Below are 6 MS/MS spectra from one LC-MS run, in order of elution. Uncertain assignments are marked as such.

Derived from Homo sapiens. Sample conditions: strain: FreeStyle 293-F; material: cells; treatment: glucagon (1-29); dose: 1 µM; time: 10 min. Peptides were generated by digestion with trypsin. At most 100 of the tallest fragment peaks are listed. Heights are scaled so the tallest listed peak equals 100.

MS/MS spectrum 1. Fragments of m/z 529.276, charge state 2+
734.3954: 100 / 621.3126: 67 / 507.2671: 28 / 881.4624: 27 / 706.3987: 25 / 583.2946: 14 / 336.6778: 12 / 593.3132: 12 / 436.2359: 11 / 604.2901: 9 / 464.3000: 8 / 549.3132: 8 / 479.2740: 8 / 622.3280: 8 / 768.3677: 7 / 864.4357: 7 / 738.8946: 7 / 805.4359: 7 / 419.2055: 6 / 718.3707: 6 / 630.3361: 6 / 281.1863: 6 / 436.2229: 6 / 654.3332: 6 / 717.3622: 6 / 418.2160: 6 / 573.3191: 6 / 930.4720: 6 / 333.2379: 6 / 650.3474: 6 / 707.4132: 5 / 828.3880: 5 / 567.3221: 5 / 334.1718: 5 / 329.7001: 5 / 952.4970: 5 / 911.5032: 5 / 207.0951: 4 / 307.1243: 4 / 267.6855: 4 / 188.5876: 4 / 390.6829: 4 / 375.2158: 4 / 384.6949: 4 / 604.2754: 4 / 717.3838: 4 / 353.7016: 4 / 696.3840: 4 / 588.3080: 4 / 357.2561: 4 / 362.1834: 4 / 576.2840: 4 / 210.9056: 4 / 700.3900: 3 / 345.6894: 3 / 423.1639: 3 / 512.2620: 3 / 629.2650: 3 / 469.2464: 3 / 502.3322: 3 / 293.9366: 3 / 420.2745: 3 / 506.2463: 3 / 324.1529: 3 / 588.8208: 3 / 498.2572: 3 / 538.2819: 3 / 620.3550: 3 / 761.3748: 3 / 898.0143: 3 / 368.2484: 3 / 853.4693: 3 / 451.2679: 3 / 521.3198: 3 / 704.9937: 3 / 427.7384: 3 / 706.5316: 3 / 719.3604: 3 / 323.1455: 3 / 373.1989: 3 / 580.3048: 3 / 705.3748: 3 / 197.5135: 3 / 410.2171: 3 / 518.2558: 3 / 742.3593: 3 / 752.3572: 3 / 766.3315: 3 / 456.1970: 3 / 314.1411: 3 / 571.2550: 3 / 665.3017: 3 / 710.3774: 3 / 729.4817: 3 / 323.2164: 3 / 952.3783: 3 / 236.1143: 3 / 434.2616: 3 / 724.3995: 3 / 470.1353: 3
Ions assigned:
m/z 324.1529: y3
m/z 622.3280: y6
m/z 436.2359: b4
m/z 507.2671: b5
m/z 621.3126: b6
m/z 734.3954: b7
m/z 881.4624: b8
m/z 952.4970: b9
m/z 742.3593: y7-NH3
m/z 418.2160: b4-H2O
m/z 419.2055: b4-NH3
m/z 604.2901: b6-NH3
m/z 717.3622: b7-NH3
m/z 864.4357: b8-NH3
m/z 479.2740: a5
m/z 593.3132: a6
m/z 706.3987: a7
m/z 853.4693: a8
m/z 323.1455: internal-HAN
Peptide call: NAIHANLFAS
Reliability: near certain
Share of listed intensity explained: 50% | Backbone bonds with an ion: 6 of 9 | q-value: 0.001 | Protein's organism: Homo sapiens

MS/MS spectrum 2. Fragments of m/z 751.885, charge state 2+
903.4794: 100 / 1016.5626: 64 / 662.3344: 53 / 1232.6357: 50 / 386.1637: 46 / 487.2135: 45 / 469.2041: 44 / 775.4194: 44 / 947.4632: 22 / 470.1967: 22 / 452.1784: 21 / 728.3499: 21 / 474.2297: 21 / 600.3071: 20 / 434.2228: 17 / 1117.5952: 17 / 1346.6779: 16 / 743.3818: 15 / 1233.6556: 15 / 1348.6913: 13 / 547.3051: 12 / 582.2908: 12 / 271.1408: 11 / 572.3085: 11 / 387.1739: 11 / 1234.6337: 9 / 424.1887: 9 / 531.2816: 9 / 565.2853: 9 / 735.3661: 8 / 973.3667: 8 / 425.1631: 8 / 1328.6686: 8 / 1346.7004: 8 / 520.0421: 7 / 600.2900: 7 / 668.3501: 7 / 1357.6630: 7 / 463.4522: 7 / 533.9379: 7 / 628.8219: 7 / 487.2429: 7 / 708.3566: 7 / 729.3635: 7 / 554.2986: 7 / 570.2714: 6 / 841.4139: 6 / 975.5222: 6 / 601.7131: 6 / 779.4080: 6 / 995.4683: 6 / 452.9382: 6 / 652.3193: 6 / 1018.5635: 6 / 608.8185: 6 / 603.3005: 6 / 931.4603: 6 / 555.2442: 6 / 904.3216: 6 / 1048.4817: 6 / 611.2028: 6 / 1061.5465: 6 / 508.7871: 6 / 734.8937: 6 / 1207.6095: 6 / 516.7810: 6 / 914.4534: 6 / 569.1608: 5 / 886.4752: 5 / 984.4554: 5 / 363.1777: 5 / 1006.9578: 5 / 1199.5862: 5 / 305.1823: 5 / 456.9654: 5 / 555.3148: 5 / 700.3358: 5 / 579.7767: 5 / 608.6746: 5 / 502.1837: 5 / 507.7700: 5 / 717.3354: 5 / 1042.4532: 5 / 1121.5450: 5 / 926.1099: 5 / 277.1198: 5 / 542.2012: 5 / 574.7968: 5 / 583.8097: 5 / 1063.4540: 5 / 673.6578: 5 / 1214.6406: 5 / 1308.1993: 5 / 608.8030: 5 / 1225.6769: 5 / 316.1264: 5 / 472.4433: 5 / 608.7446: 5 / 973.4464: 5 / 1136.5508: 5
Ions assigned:
m/z 305.1823: y3
m/z 434.2228: y4
m/z 547.3051: y5
m/z 662.3344: y6
m/z 775.4194: y7
m/z 903.4794: y8
m/z 1016.5626: y9
m/z 508.7871: y9++
m/z 1117.5952: y10
m/z 1232.6357: y11
m/z 1346.6779: y12
m/z 271.1408: b2
m/z 386.1637: b3
m/z 487.2135: b4
m/z 600.3071: b5
m/z 728.3499: b6
m/z 1214.6406: y11-H2O
m/z 1328.6686: y12-H2O
m/z 469.2041: b4-H2O
m/z 582.2908: b5-H2O
m/z 743.3818: parent-NH3++
Peptide call: [+57.0215]-VNDTIQIDLETGK
Reliability: very likely
Share of listed intensity explained: 52% | Backbone bonds with an ion: 10 of 12 | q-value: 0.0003 | Protein's organism: Homo sapiens

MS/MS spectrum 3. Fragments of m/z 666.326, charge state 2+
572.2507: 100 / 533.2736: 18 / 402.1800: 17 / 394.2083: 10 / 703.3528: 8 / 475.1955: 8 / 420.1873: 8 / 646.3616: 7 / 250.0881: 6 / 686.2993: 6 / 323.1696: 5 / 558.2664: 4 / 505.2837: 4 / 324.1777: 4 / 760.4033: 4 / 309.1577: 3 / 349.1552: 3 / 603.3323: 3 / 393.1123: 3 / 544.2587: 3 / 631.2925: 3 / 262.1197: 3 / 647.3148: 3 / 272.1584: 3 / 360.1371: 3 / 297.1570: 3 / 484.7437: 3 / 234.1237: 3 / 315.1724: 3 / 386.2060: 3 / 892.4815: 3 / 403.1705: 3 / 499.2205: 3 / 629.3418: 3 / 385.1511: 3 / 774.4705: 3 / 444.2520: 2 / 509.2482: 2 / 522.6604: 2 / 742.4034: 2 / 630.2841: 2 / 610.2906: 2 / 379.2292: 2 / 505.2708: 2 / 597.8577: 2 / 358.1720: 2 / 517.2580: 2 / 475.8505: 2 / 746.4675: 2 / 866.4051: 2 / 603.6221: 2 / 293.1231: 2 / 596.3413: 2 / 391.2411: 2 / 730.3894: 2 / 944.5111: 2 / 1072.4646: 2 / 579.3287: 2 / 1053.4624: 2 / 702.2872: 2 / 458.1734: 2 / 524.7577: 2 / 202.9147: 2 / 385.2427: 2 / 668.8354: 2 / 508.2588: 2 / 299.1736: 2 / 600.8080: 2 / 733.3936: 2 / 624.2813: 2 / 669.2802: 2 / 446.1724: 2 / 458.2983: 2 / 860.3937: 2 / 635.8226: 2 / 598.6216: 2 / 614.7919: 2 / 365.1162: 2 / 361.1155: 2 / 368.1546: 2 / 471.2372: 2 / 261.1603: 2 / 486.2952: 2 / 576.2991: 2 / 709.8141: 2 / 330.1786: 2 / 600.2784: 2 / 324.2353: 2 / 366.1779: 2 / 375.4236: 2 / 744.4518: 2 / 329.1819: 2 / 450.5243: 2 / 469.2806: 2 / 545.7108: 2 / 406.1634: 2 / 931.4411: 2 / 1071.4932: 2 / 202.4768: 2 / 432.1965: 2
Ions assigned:
m/z 250.0881: y2
m/z 475.1955: y4
m/z 572.2507: y5
m/z 686.2993: y6
m/z 262.1197: b2
m/z 349.1552: b3
m/z 420.1873: b4
m/z 533.2736: b5
m/z 646.3616: b6
m/z 760.4033: b7
m/z 360.1371: y3-H2O
m/z 361.1155: y3-NH3
m/z 458.1734: y4-NH3
m/z 402.1800: b4-H2O
m/z 629.3418: b6-NH3
m/z 234.1237: a2
m/z 297.1570: internal-PQA
m/z 309.1577: internal-NPP
m/z 394.2083: internal-PPQA
Peptide call: NFSAIINPPQAC[+57.0215]
Reliability: near certain
Share of listed intensity explained: 53% | Backbone bonds with an ion: 8 of 11 | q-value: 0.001 | Protein's organism: Homo sapiens

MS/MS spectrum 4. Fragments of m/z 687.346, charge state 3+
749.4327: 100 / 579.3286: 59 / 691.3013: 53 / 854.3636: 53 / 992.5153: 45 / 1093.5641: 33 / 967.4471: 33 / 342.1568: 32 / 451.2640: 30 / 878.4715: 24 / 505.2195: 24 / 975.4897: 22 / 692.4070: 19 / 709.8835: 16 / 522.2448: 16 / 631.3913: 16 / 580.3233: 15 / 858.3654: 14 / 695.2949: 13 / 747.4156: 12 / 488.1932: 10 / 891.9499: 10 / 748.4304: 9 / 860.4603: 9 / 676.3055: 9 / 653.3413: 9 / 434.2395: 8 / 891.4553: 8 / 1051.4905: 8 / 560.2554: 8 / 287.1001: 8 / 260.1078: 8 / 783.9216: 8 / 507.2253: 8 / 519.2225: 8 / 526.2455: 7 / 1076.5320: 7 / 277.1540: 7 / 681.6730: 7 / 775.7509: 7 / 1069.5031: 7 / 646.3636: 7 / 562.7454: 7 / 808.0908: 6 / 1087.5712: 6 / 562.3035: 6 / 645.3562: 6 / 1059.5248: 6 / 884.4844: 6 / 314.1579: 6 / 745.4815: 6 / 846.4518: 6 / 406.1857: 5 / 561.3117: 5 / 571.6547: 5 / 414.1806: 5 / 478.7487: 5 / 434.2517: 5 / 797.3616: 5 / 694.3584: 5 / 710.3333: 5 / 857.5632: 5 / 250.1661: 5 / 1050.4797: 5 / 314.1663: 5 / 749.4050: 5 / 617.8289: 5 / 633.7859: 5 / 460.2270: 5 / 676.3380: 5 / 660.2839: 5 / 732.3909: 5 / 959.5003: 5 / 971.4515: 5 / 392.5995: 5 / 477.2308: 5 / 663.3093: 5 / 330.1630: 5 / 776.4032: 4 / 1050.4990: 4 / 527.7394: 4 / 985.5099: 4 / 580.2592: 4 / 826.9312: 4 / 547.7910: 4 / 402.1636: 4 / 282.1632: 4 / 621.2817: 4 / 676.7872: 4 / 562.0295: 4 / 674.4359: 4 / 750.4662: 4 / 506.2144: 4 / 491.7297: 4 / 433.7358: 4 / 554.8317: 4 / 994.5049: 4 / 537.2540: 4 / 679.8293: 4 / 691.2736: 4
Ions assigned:
m/z 451.2640: y3
m/z 579.3286: y4
m/z 692.4070: y5
m/z 749.4327: y6
m/z 878.4715: y7
m/z 992.5153: y8
m/z 1093.5641: y9
m/z 342.1568: b2
m/z 505.2195: b3
m/z 691.3013: b4
m/z 854.3636: b5
m/z 967.4471: b6
m/z 434.2395: y3-NH3
m/z 561.3117: y4-H2O
m/z 562.3035: y4-NH3
m/z 860.4603: y7-H2O
m/z 975.4897: y8-NH3
m/z 1076.5320: y9-NH3
m/z 1050.4797: b7-H2O
m/z 314.1579: a2
m/z 477.2308: a3
m/z 681.6730: parent-NH3+++
m/z 277.1540: internal-YL
m/z 402.1636: internal-TNEG
m/z 660.2839: internal-FYWY
Peptide call: [+57.0215]-HFYWYLTNEGIQYLR
Reliability: long shot
Other candidates: H[+57.0215]FYWYLTNEGIQYLR [long shot]

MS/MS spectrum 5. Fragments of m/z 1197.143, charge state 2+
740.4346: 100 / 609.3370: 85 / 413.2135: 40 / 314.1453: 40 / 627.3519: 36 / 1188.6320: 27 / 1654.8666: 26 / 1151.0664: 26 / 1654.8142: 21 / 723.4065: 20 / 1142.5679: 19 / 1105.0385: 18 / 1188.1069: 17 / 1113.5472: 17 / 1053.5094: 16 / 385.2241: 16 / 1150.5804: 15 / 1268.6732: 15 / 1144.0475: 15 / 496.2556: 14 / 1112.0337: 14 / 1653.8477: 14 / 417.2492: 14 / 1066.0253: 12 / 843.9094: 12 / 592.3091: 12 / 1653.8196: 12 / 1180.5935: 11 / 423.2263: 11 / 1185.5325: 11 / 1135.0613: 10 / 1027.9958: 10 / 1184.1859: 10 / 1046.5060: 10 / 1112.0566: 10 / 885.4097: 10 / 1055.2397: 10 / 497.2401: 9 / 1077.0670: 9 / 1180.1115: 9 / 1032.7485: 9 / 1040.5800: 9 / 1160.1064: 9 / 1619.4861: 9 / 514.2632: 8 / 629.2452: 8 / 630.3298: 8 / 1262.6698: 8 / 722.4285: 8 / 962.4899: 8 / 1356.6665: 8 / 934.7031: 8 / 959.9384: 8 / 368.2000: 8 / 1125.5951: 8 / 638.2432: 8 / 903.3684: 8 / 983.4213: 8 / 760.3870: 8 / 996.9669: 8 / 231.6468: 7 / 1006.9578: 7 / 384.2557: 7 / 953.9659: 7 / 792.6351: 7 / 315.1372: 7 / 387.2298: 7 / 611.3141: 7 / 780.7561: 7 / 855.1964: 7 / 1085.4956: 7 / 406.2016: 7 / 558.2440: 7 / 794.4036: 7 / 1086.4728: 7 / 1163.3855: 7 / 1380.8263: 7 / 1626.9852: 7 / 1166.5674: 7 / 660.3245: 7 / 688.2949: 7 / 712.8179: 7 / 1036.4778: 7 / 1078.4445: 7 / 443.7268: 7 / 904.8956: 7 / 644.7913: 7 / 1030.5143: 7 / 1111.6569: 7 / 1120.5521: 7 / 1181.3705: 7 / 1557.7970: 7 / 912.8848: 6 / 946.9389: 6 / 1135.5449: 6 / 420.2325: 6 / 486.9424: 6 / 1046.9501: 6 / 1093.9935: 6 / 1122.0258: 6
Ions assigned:
m/z 417.2492: y3
m/z 1262.6698: y12
m/z 1653.8477: y15
m/z 1040.5800: y19++
m/z 314.1453: b3
m/z 413.2135: b4
m/z 514.2632: b5
m/z 627.3519: b6
m/z 740.4346: b7
m/z 496.2556: b5-H2O
m/z 497.2401: b5-NH3
m/z 609.3370: b6-H2O
m/z 722.4285: b7-H2O
m/z 723.4065: b7-NH3
m/z 385.2241: a4
m/z 1188.6320: parent-NH3++
Peptide call: [+57.0215]-GQAVTLLPFFTSLTGGSLEELR
Reliability: toss-up

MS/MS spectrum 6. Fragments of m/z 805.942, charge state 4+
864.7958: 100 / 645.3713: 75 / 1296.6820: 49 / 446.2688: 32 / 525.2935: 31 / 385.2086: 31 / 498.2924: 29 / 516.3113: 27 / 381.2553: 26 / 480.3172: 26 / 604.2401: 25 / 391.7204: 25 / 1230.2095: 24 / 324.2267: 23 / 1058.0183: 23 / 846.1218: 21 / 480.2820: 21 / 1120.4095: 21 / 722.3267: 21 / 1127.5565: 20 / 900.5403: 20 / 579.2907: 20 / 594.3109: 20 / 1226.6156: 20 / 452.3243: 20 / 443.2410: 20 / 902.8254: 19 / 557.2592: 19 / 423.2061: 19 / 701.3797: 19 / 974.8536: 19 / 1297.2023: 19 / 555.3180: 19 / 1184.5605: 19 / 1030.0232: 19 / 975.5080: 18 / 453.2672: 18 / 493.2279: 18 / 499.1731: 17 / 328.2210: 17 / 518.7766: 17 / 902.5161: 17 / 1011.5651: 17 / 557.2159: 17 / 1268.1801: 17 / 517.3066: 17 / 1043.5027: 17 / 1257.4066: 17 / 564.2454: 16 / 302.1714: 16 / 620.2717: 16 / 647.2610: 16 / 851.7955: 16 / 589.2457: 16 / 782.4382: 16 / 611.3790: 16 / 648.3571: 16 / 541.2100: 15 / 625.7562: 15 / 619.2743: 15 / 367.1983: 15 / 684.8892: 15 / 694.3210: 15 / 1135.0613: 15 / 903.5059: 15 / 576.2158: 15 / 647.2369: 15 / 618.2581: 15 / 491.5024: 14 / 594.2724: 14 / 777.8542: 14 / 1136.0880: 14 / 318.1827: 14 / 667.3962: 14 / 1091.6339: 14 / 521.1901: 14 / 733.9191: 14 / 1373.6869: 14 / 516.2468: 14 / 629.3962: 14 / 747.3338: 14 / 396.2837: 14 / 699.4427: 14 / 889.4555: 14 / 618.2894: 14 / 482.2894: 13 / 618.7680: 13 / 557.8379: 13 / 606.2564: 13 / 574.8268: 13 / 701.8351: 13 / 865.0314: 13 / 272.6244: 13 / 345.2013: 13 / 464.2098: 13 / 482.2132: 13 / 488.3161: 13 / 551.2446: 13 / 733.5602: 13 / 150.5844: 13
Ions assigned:
m/z 446.2688: y4
m/z 645.3713: y6
m/z 782.4382: y7
m/z 391.7204: y7++
m/z 1127.5565: y10
m/z 1226.6156: y11
m/z 1373.6869: y12
m/z 1135.0613: y20++
m/z 1296.6820: y23++
m/z 864.7958: y23+++
m/z 1011.5651: y27+++
m/z 302.1714: b3
m/z 516.3113: b5
m/z 629.3962: b6
m/z 385.2086: b4-H2O
m/z 498.2924: b5-H2O
m/z 611.3790: b6-H2O
m/z 318.1827: internal-VFA
m/z 480.3172: internal-PLLGV
Peptide call: STLTLIPLLGVH[+57.0215]EVVFAFVTDEHAQGTLR
Reliability: long shot
Other candidates: STLTLIPLLGVHE[+57.0215]VVFAFVTDEHAQGTLR [long shot]